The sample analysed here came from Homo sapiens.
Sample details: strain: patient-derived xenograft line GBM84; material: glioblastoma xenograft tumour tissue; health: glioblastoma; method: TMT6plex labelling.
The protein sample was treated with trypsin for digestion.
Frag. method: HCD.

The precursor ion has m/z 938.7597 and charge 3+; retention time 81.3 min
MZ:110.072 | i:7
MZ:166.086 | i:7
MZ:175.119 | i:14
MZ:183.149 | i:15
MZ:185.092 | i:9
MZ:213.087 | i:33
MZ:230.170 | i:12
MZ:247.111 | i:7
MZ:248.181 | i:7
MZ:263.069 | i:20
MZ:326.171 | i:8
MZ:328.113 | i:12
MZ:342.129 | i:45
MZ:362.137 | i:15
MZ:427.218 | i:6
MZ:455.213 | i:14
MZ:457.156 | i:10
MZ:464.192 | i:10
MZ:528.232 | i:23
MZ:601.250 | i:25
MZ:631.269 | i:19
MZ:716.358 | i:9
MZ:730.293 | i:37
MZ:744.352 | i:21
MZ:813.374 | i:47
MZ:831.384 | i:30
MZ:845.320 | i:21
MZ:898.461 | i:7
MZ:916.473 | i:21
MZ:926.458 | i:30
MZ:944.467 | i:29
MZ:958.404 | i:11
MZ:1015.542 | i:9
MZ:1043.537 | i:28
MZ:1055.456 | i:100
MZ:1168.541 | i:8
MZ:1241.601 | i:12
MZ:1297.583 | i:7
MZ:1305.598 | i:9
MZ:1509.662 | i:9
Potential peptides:
- [TMT6plex]-TGY[Phospho]LSIVM[Oxidation]DPDELPLDEHC[Carbamidomethyl]ER [confident]
Modifications: a TMT 6/10/11-plex tag on the N-terminus, phosphorylation on Y3, oxidation on M8 and carbamidomethylation on C19
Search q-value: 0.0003
Protein match: Vascular endothelial growth factor receptor 2 (KDR, P35968)
Fragment assignments: 110.072 (Imm-H) | 175.119 (y1) | 185.092 (internal DP-CO) | 213.087 (internal DP) | 230.170 (whole tag) | 247.111 (internal VM[Oxidation]) | 263.069 (internal M[Oxidation]D) | 326.171 (internal PLD) | 328.113 (internal DPD) | 342.129 (internal PDE) | 362.137 (internal VM[Oxidation]D) | 455.213 (internal PDEL) | 457.156 (internal DPDE) | 464.192 (y3) | 528.232 (y8²⁺) | 601.250 (y4) | 631.269 (b3) | 716.358 (a4) | 730.293 (y5) | 744.352 (b4) | 813.374 (b5-H2O) | 831.384 (b5) | 845.320 (y6) | 916.473 (a6) | 926.458 (b6-H2O) | 944.467 (b6) | 958.404 (y7) | 1015.542 (a7) | 1043.537 (b7) | 1055.456 (y8) | 1168.541 (y9) | 1241.601 (b9-CH4SO) | 1297.583 (y10) | 1305.598 (b9) | 1509.662 (y12)